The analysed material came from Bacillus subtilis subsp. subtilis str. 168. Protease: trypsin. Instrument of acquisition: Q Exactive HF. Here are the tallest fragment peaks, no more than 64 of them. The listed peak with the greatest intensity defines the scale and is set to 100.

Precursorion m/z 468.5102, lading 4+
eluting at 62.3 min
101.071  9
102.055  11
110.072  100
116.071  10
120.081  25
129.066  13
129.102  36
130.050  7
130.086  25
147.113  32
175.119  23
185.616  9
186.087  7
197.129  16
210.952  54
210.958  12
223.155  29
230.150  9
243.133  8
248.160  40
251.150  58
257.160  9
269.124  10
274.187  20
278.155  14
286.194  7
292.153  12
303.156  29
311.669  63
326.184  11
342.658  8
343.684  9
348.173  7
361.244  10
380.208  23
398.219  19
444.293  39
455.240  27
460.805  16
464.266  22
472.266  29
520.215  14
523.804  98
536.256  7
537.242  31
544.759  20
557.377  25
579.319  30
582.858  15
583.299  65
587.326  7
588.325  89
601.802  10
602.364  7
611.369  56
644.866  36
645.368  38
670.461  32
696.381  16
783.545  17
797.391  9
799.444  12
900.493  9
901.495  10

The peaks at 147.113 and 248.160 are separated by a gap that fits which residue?
Delta = 101.047; match: threonine (T) (residue mass 101.048).

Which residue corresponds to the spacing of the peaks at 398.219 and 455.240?
The spacing comes out at 57.021. That corresponds to glycine (G), residue mass 57.021.

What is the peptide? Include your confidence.
HLFGQLEGDRFPLLTK
Probability: 0.99

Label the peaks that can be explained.
101.071 immonium Q, 102.055 immonium E, 110.072 immonium H, 116.071 y2-NH3²⁺, 120.081 immonium F, 129.102 y1-H2O, 130.086 y1-NH3, 147.113 y1, 186.087 int. GQ, 223.155 a2, 230.150 y2-H2O, 243.133 int. LE, 248.160 y2, 251.150 b2, 286.194 y5²⁺, 292.153 b5²⁺, 361.244 y3, 380.208 b3-H2O, 398.219 b3, 455.240 b4, 523.804 y9²⁺, 579.319 y10-H2O²⁺, 583.299 b5, 588.325 y10²⁺, 644.866 y11²⁺, 645.368 y11²⁺ iso1, 696.381 b6

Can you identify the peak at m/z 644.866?
For m/z 644.866, the assignment is y11²⁺: the last 11 residues (LEGDRFPLLTK), charge 2+.

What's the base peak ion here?
Ion: immonium H. m/z: 110.072. Corresponds to the immonium ion of histidine.

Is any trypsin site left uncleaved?
missed=1; after R10.

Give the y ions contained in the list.
y1, y2, y3, y5, y9, y10 and y11.